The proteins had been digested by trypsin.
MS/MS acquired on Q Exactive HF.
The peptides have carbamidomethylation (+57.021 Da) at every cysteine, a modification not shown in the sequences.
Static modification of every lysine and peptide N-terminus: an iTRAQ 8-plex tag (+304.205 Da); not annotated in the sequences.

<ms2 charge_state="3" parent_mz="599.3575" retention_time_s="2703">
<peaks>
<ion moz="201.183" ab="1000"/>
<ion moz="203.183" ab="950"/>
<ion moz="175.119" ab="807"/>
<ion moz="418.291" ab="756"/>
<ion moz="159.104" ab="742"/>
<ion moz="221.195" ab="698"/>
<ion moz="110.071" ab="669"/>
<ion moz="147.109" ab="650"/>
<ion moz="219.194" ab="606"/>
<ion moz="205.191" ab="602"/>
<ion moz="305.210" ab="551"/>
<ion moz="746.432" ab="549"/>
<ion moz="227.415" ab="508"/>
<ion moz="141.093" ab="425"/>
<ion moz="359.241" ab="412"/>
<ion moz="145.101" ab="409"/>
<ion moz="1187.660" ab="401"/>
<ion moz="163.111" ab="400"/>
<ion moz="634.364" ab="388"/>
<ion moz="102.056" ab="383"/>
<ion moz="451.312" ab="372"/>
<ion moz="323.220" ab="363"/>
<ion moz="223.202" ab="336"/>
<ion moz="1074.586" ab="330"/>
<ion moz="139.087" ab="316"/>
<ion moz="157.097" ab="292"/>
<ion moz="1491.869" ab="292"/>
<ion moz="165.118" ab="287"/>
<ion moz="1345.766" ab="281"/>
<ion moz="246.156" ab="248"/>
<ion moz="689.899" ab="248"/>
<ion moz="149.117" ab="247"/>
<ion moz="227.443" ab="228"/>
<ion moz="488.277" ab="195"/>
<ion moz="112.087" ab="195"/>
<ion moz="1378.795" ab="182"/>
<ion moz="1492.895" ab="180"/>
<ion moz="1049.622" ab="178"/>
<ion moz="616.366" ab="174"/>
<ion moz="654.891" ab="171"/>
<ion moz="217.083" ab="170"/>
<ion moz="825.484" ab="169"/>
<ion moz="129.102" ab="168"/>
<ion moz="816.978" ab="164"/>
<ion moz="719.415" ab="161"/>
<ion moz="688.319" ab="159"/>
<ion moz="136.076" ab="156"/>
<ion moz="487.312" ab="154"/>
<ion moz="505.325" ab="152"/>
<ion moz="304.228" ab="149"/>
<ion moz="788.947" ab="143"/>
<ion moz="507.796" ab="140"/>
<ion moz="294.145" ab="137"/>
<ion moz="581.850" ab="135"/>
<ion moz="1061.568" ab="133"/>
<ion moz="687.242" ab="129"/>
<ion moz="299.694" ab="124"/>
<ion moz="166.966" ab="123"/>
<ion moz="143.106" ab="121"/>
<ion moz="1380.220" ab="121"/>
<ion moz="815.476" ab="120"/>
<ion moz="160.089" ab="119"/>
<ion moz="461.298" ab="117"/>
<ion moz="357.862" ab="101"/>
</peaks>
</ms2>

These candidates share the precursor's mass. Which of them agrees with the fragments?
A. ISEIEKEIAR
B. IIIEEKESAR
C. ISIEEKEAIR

Option A, ISEIEKEIAR.

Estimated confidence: almost certain
Assignments: Imm-E 102.056, Imm-R-NH3 112.087, y1 175.119, y2 246.156, cleaved tag 305.210, y3 359.241, b1 418.291, b2-H2O 487.312, y4 488.277, b2 505.325, y7 2+ 581.850, b3-H2O 616.366, b3 634.364, b6 2+ 654.891, y9 2+ 689.899, b7 2+ 719.415, y6 1049.622, y9 1378.795